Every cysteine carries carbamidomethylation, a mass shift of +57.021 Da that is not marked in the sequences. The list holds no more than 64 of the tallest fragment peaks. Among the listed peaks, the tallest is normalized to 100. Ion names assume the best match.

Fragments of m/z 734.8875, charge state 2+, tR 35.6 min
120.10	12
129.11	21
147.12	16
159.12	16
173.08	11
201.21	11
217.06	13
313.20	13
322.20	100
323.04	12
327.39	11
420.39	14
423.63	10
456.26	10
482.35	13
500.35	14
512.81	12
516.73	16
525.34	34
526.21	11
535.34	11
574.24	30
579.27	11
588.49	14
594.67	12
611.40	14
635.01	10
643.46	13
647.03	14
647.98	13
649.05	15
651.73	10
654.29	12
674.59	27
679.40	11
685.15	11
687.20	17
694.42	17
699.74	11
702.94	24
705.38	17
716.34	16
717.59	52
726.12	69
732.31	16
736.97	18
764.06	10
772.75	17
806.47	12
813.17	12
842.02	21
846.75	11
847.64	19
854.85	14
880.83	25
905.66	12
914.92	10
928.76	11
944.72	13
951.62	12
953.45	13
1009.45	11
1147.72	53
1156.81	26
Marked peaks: 322.20 is y(2)+ | 726.12 is p-H2O++ | 1147.72 is b(11)+ | 525.34 is b(5)+ | 574.24 is y(4)+ | 129.11 is a(2)+ | 732.31 is y(6)+ | 313.20 is b(3)+ | 120.10 is immonium F | 526.21 is b(5)+ M+1
Possible peptides:
#1 GVRPDIVTGHDFR - 0.98
Mods: none
Elemental formula: C64H101N21O19
Cleavages seen: 5 of 12
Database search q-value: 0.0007
Measured neutral mass: 1467.760 Da

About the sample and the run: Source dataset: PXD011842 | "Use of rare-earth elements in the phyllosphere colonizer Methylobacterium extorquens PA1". The sample comes from Methylorubrum extorquens PA1. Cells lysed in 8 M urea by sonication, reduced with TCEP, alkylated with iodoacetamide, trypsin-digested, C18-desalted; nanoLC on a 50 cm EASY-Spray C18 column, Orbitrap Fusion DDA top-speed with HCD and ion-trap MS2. Experimental condition: strain: PA1; material: bacterial cells. enzyme=trypsin. MS2 spectra: HCD, acquired on Orbitrap Fusion. Low-resolution MS/MS; allow 0.5 m/z on fragment masses.